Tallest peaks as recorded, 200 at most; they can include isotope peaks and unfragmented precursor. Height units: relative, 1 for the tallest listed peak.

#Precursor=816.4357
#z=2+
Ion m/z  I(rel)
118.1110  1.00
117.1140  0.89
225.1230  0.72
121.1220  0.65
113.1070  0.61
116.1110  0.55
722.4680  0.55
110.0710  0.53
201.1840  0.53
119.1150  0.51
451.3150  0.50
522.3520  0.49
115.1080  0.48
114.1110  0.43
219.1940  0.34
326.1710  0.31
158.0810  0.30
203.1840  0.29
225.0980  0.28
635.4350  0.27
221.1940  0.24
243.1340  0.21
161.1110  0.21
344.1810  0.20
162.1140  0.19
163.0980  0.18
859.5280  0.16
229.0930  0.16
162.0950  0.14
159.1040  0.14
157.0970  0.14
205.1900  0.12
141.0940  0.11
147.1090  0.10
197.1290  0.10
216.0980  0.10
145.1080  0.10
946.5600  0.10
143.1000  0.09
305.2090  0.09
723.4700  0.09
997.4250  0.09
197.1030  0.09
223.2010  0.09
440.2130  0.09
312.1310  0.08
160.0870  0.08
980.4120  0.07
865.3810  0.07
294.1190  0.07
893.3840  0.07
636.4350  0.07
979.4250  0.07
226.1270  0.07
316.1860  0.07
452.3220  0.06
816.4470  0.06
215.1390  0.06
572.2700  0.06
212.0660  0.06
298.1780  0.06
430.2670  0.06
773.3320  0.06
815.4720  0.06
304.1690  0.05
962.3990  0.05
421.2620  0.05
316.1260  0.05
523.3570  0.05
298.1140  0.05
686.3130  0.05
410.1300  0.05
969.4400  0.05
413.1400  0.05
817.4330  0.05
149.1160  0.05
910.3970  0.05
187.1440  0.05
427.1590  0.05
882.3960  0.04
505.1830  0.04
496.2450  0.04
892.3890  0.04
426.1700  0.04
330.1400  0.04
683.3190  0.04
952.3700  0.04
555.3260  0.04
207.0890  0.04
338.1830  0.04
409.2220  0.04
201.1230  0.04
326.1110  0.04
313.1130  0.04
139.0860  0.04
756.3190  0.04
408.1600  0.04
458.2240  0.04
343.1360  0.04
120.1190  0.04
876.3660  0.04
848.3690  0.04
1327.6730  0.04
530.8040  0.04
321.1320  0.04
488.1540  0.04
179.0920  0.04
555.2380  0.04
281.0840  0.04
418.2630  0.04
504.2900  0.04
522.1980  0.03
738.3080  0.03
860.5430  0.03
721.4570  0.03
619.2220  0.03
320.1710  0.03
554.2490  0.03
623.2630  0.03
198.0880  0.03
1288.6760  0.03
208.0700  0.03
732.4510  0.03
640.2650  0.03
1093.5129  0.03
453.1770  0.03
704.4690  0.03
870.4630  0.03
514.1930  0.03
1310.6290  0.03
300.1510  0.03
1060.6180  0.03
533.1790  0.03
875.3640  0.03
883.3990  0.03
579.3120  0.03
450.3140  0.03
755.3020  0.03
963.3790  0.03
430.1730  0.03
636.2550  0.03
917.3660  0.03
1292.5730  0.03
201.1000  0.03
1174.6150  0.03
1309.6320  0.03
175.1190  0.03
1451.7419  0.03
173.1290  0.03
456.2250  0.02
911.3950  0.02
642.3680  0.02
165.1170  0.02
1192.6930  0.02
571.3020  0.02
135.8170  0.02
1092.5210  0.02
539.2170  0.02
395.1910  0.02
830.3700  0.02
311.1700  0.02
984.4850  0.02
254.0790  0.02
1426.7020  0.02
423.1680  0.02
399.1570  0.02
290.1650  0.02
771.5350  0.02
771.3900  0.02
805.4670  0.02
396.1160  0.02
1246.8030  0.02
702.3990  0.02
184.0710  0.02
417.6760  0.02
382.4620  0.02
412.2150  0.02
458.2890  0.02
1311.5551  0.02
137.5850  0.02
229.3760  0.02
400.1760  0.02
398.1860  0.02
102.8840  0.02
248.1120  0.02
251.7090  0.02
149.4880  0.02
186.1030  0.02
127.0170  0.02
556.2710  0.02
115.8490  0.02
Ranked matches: {"(+42.01)-SLTNNNSHSLAK(+304.21)": "99%"}
Chemical formula: C61[13C]7H114N21[15N]O24
Theoretical neutral mass: 1630.8582 Da
Bonds covered: 10 of 11
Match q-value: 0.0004
From protein: Uncharacterized protein (PTTT1_LOCUS37178, A0A8J9X4U8)
Taxon: Phaeodactylum tricornutum
Precursor neutral mass: 1630.857 Da
Order taken from the database: S1-L2
Assignments:
451.3150  y1
522.3520  y2
635.4350  y3
722.4680  y4
859.5280  y5
946.5600  y6
1060.6180  y7
530.8040  y7 2+
1288.6760  y9
243.1340  b2
344.1810  b3
458.2240  b4
572.2700  b5
686.3130  b6
773.3320  b7
910.3970  b8
997.4250  b9
704.4690  y4-H2O
579.3120  y8-NH3 2+
225.1230  b2-H2O
326.1710  b3-H2O
440.2130  b4-H2O
554.2490  b5-H2O
555.2380  b5-NH3
756.3190  b7-NH3
892.3890  b8-H2O
893.3840  b8-NH3
979.4250  b9-H2O
980.4120  b9-NH3
215.1390  a2
316.1860  a3
969.4400  a9
173.1290  internal SL-CO
197.1030  internal SH-CO
198.0880  internal TN-H2O
201.1230  internal SL
207.0890  internal SH-H2O
216.0980  internal TN
225.0980  internal SH
229.0930  internal NN
294.1190  internal SHS-H2O
298.1140  internal NNS-H2O
312.1310  internal SHS
316.1260  internal NNS
320.1710  internal HSL-H2O
330.1400  internal TNN
338.1830  internal HSL
343.1360  internal NNN
426.1700  internal NSHS
110.0710  Imm-H
305.2090  cleaved tag
113.1070  tag reporter
114.1110  tag reporter
115.1080  tag reporter
116.1110  tag reporter
117.1140  tag reporter
118.1110  tag reporter
119.1150  tag reporter
120.1190  tag reporter
121.1220  tag reporter
226.1270  b2-H2O isotope
452.3220  y1 isotope
523.3570  y2 isotope
636.4350  y3 isotope
723.4700  y4 isotope
911.3950  b8 isotope

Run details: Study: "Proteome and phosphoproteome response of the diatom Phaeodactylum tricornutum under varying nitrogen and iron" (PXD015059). Origin (species): Phaeodactylum tricornutum. Sample conditions: material: cells. The proteins were cleaved with trypsin. What were the spectra measured on? LTQ Orbitrap Velos.